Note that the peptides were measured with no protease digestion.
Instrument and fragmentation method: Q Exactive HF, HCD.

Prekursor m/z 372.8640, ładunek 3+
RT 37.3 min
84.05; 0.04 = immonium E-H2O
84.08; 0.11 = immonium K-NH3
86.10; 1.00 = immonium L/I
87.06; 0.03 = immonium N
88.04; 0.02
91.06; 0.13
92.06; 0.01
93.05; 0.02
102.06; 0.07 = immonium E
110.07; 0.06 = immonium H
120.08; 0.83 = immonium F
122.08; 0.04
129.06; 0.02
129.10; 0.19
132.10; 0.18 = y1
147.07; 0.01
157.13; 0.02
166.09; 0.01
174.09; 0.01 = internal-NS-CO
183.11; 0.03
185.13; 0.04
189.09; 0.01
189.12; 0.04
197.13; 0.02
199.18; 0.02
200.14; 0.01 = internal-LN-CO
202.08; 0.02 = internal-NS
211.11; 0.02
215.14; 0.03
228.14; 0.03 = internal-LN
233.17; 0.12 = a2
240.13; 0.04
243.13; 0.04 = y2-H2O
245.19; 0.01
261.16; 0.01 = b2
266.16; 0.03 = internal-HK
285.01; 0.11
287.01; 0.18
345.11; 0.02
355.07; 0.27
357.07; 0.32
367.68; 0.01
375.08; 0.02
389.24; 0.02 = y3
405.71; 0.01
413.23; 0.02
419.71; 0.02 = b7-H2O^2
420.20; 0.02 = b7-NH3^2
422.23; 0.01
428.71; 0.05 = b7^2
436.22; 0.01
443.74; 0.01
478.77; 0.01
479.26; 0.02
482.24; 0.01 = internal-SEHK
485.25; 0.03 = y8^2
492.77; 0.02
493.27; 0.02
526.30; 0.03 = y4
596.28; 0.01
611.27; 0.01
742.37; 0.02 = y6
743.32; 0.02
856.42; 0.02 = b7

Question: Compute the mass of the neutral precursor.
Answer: The value is 1115.570 Da, the product of (m/z − 1.00728) and 3.

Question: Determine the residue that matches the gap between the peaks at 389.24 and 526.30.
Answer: The residue matching the gap of 137.06 is histidine (H), residue mass 137.06.

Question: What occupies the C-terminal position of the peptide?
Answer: Leucine or isoleucine, written L/I.

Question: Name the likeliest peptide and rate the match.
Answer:
1. FLNSEHKEI	99%